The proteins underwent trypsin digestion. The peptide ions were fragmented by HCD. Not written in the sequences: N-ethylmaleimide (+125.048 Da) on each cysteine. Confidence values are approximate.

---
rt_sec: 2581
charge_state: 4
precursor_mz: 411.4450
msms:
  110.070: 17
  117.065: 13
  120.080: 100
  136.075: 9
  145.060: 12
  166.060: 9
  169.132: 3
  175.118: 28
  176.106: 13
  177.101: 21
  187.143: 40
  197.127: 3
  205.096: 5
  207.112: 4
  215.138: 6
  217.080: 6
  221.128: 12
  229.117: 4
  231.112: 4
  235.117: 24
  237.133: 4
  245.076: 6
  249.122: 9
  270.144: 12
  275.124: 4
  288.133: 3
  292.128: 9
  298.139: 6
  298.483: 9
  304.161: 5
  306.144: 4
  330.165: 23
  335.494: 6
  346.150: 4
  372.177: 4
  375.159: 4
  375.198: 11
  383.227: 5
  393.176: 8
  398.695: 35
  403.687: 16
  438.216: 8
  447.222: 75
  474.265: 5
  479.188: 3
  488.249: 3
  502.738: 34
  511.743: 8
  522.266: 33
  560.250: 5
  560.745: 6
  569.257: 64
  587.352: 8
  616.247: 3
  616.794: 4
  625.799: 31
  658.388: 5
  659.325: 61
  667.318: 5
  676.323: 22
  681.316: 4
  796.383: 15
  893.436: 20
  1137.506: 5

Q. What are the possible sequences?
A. SGFTLDEPHHFAER (prob. 0.99)

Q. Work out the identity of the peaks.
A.
m/z 175.118: y1
m/z 304.161: y2
m/z 375.198: y3
m/z 522.266: y4
m/z 659.325: y5
m/z 330.165: y5(2+)
m/z 796.383: y6
m/z 398.695: y6(2+)
m/z 893.436: y7
m/z 447.222: y7(2+)
m/z 298.483: y7(3+)
m/z 511.743: y8(2+)
m/z 1137.506: y9
m/z 569.257: y9(2+)
m/z 625.799: y10(2+)
m/z 676.323: y11(2+)
m/z 145.060: b2
m/z 292.128: b3
m/z 393.176: b4
m/z 438.216: y7-18(2+)
m/z 502.738: y8-18(2+)
m/z 560.250: y9-18(2+)
m/z 560.745: y9-17(2+)
m/z 616.794: y10-18(2+)
m/z 667.318: y11-18(2+)
m/z 488.249: b5-18
m/z 117.065: a2
m/z 177.101: internal GF-28
m/z 187.143: internal TL-28
m/z 197.127: internal TL-18
m/z 205.096: internal GF
m/z 215.138: internal TL
m/z 217.080: internal DE-28
m/z 221.128: internal FT-28
m/z 229.117: internal LD
m/z 231.112: internal FT-18
m/z 235.117: internal PH
m/z 245.076: internal DE
m/z 249.122: internal FT
m/z 275.124: internal HH
m/z 288.133: internal GFT-18
m/z 306.144: internal GFT
m/z 372.177: internal PHH
m/z 479.188: internal DEPH
m/z 110.070: imm. H
m/z 120.080: imm. F

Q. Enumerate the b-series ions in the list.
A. b2, b3 and b4.

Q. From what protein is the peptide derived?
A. Hsp90 protein-domain containing protein (AAT19DRAFT_11492, A0A2S9ZWY4, Rhodotorula toruloides), residues 741 to 754; number of other genes with the same peptide: 4.

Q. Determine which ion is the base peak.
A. m/z 120.080, ion imm. F, the immonium ion of phenylalanine.

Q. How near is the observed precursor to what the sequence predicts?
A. Theoretical m/z 411.4457; mass error -1.6 ppm.